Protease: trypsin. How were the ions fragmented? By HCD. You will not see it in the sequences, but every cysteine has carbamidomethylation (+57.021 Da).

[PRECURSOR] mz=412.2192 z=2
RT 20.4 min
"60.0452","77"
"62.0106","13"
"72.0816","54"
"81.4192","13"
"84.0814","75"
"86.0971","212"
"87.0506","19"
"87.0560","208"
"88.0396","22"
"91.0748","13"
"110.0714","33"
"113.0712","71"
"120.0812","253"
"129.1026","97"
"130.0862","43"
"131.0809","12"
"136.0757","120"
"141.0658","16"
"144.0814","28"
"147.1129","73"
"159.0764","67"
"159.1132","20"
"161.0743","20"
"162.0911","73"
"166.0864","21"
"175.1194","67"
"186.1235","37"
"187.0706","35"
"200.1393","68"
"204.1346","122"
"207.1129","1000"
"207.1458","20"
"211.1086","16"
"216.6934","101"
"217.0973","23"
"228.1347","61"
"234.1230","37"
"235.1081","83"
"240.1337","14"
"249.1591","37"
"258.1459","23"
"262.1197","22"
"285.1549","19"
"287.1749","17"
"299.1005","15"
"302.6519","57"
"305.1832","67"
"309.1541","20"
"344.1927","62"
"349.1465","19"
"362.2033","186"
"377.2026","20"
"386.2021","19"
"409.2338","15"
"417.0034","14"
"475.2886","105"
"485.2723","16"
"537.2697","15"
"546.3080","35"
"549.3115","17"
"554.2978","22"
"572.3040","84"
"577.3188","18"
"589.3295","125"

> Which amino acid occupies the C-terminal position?
Lysine [K].

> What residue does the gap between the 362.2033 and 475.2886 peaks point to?
The residue mass of leucine or isoleucine (L/I) is 113.0841, which matches the gap of 113.0853.

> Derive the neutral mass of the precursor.
The neutral mass is 822.424 Da, from (m/z − 1.00728) × 2.

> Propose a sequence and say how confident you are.
SFNLGTGK
Match confidence: secure, 99%
Lower-ranked matches: none found

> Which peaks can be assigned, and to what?
147.11 = y1+ +K, 204.13 = y2+ +G, 305.18 = y3+ +T, 362.20 = y4+ +G, 475.29 = y5+ +L, 589.33 = y6+ +N, 235.11 = b2+ +SF, 129.10 = y1-H2O+, 130.09 = y1-NH3+, 186.12 = y2-H2O+, 287.17 = y3-H2O+, 344.19 = y4-H2O+, 572.30 = y6-NH3+, 217.10 = b2-H2O+, 60.05 = a1+, 207.11 = a2+, 131.08 = int. GT-CO, 141.07 = int. GT-H2O, 159.08 = int. GT, 200.14 = int. NL-CO, 228.13 = int. NL, 234.12 = int. FN-CO, 262.12 = int. FN, 285.15 = int. NLG, 386.20 = int. NLGT, 84.08 = imm(K-NH3), 86.10 = imm(L/I), 87.06 = imm(N), 120.08 = imm(F)